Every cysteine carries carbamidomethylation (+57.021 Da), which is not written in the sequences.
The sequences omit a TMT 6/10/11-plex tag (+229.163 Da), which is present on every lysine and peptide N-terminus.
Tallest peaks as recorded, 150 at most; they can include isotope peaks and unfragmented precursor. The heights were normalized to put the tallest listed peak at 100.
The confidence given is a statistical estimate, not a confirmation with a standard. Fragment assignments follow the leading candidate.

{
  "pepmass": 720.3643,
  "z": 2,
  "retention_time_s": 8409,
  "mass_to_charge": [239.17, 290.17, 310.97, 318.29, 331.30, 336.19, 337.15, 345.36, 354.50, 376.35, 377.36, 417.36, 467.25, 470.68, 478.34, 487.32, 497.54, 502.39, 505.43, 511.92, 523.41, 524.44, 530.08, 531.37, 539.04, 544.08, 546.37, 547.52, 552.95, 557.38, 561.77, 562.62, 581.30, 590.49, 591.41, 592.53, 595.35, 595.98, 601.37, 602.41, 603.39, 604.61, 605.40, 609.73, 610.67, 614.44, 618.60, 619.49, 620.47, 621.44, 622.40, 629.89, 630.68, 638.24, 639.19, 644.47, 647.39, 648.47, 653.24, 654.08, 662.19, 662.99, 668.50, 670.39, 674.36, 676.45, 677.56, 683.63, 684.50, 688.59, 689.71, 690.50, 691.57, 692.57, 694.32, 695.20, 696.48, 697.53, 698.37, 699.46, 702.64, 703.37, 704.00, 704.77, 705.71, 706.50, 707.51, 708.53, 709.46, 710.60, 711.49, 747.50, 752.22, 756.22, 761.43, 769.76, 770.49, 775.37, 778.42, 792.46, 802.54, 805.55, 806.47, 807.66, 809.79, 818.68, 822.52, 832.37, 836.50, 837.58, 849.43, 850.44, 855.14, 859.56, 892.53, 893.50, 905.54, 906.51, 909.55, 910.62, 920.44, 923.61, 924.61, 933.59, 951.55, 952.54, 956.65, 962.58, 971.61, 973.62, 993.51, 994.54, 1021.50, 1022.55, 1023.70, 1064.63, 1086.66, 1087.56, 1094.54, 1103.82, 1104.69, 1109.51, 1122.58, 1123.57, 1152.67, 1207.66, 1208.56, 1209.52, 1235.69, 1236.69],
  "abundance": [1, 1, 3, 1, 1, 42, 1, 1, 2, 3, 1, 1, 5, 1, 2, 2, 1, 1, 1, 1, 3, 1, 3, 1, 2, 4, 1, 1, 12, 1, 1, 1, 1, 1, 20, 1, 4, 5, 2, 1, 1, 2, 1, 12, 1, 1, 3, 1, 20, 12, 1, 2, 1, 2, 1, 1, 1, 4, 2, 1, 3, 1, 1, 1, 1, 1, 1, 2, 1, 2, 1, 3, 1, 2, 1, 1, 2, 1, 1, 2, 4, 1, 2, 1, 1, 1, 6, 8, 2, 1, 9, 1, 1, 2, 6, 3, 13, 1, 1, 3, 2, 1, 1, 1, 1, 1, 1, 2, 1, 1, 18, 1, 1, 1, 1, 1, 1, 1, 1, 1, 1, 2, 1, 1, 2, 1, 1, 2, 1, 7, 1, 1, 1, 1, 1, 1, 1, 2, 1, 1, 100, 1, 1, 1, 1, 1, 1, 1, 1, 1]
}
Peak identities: b9 (1104.69) | y3 (336.19) | b3 (591.41) | a4 (620.47) | y9 (849.43) | precursor-H2O++ (711.49) | b8 (973.62) | y4 (467.25) | b4 (648.47) | y8 (792.46) | b2 (478.34) | y10 (962.58) | b9-NH3 (1087.56) | b3 13C (592.53) | y9 13C (850.44)
Possible sequences:
1) TFIGPGGNMPGY (0.99)
Monoisotopic mass: 1438.7118 Da | Precursor mass error: +1.6 ppm | Cleavages seen: 5 of 11 | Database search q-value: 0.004 | Protein's organism: Homo sapiens

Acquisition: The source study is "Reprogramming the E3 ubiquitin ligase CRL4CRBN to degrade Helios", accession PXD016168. The sample material stems from Homo sapiens. Sample conditions: run type: fraction series; strain: Jurkat; material: cells; health: T-cell acute lymphoblastic leukemia cell line; time: 4 hours; tmt channels: vehicle (DMSO) x3, ALV1 1 µM, ALV2 1 µM; fraction: 23. Peptides were produced with trypsin as the protease. Tandem mass spectra were obtained on Orbitrap Fusion Lumos by means of CID fragmentation. Fragment tolerance: 0.5 m/z.